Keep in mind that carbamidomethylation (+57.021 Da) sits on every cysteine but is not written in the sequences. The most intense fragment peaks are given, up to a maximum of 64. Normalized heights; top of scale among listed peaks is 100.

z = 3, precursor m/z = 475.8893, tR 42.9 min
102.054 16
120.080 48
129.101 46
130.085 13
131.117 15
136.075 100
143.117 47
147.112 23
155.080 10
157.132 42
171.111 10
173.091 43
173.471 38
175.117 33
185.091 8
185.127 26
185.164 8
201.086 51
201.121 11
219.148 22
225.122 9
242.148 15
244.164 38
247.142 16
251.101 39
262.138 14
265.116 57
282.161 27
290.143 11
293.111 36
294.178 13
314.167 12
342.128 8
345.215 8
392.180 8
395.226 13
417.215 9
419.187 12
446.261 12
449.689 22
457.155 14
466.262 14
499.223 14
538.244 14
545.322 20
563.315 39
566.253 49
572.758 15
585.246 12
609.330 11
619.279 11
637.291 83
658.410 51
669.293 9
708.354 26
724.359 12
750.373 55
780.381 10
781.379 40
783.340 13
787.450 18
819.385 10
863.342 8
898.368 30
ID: DYKPDEDPATFK - firm, 99%
PTMs: none
Bond coverage: 5 of 11
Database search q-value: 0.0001
Source protein: Phosphatidylinositol transfer protein alpha isoform (ROHU_011884, A0A498LLS3)
Residues: 157-168
Organism: Labeo rohita
Neutral mass: 1424.646 Da
Labelled peaks: 147.11 is y1; 294.18 is y2; 395.23 is y3; 466.26 is y4; 563.32 is y5; 282.16 is y5++; 863.34 is b7; 129.10 is y1-H2O; 130.09 is y1-NH3; 225.12 is y4-NH3++; 251.10 is a2; 342.13 is internal PDE; 457.16 is internal PDED; 102.05 is imm E; 120.08 is imm F; 136.08 is imm Y
Probably mixed in: AEIAFEDR (2+), giving 175.12 is y1; 201.09 is b2; 290.14 is y2; 314.17 is b3; 419.19 is y3; 566.25 is y4; 637.29 is y5; 750.37 is y6

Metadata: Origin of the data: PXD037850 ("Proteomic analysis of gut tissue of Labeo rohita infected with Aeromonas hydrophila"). Sample: Labeo rohita. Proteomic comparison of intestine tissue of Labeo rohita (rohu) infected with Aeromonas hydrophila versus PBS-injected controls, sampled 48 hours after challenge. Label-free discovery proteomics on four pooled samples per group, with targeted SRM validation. Experimental condition: material: intestine tissue; treatment: vehicle (PBS injection); time: 48 hours post infection. The proteins underwent trypsin digestion. Run on Orbitrap Fusion, fragmented with HCD.